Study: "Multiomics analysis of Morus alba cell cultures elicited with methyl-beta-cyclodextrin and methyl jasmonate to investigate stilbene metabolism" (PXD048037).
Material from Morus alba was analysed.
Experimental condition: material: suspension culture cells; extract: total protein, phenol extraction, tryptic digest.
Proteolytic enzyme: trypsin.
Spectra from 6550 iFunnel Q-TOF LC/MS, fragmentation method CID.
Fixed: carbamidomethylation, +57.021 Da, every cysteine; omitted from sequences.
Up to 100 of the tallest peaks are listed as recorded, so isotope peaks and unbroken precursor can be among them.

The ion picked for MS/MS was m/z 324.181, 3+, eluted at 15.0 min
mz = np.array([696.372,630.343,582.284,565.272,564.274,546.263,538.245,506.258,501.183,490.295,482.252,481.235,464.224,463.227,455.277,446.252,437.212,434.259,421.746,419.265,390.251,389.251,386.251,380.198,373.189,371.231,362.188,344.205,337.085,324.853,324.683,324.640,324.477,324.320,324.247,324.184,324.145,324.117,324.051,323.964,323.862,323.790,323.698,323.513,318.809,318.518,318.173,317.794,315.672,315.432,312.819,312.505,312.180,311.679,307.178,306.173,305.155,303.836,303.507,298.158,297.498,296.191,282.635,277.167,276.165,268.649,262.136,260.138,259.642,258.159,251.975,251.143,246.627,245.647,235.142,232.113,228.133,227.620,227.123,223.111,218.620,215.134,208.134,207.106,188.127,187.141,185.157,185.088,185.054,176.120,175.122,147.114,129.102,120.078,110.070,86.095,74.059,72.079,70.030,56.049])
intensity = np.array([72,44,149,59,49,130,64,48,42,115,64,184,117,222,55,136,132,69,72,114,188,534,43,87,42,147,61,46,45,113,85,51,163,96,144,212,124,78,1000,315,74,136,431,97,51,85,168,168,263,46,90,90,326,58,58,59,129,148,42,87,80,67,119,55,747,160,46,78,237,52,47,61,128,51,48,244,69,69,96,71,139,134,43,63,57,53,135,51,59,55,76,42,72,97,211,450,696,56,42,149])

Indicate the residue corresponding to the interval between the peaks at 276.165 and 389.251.
The interval measures 113.086 and matches leucine or isoleucine (L/I), residue mass 113.084.

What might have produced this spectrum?
HIETTITR
Match confidence: 90%

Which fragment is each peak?
y2 at 276.165, imm. T at 74.059, y3 at 389.251, imm. L/I at 86.095, b4-H2O²⁺ at 232.113, b4-H2O at 463.227, imm. H at 110.070, y3 M+1 at 390.251, b4 at 481.235, precursor-H2O³⁺ at 318.173, b5 at 582.284, y3-H2O at 371.231, b5-H2O²⁺ at 282.635, y4 at 490.295, b3 at 380.198, y1 at 175.122, b3-H2O at 362.188, y2 M+1 at 277.167, y2-H2O at 258.159, y4²⁺ at 245.647, b5-H2O at 564.274

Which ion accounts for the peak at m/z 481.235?
The signal at m/z 481.235 corresponds to b4, namely the first 4 residues (HIET), charge 1+.

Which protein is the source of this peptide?
Stromal 70 kDa heat shock-related protein (L484_002330, W9R0D5, Morus notabilis), residues 355 to 362; number of other genes with the same peptide: 1.

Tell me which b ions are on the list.
b3, b4 and b5.